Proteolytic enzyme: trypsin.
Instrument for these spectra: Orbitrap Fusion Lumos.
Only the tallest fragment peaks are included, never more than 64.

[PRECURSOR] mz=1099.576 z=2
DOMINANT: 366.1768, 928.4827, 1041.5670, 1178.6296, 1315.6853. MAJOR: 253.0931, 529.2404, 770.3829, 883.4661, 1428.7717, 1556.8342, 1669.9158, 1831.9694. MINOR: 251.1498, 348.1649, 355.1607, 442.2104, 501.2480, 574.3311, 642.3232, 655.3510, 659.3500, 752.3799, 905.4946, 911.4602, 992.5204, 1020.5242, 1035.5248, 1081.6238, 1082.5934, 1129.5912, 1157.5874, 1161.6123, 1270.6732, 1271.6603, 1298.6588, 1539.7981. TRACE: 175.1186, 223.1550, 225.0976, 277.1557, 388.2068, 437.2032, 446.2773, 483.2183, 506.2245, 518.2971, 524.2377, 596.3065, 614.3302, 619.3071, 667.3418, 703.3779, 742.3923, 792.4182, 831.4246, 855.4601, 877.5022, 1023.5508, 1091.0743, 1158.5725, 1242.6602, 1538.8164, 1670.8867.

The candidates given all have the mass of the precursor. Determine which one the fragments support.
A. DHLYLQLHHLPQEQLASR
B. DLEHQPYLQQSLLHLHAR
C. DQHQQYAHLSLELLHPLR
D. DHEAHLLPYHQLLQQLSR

Option: A; peptide: DHLYLQLHHLPQEQLASR.

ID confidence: very high, 99%
Fragment assignments: 175.1186 [y1] | 446.2773 [y4] | 574.3311 [y5] | 703.3779 [y6] | 831.4246 [y7] | 928.4827 [y8] | 1041.5670 [y9] | 1178.6296 [y10] | 1315.6853 [y11] | 1428.7717 [y12] | 1556.8342 [y13] | 1669.9158 [y14] | 253.0931 [b2] | 366.1768 [b3] | 529.2404 [b4] | 642.3232 [b5] | 770.3829 [b6] | 883.4661 [b7] | 1020.5242 [b8] | 1157.5874 [b9] | 1270.6732 [b10] | 911.4602 [y8-NH3] | 1023.5508 [y9-H2O] | 1161.6123 [y10-NH3] | 1298.6588 [y11-NH3] | 1538.8164 [y13-H2O] | 1539.7981 [y13-NH3] | 348.1649 [b3-H2O] | 752.3799 [b6-H2O] | 225.0976 [a2] | 501.2480 [a4] | 614.3302 [a5] | 742.3923 [a6] | 1129.5912 [a9] | 1091.0743 [prec-NH3++] | 223.1550 [internal HL-CO] | 251.1498 [internal HL] | 277.1557 [internal LY] | 355.1607 [internal PQE] | 388.2068 [internal LHH] | 483.2183 [internal PQEQ] | 518.2971 [internal LYLQ] | 596.3065 [internal PQEQL] | 667.3418 [internal PQEQLA]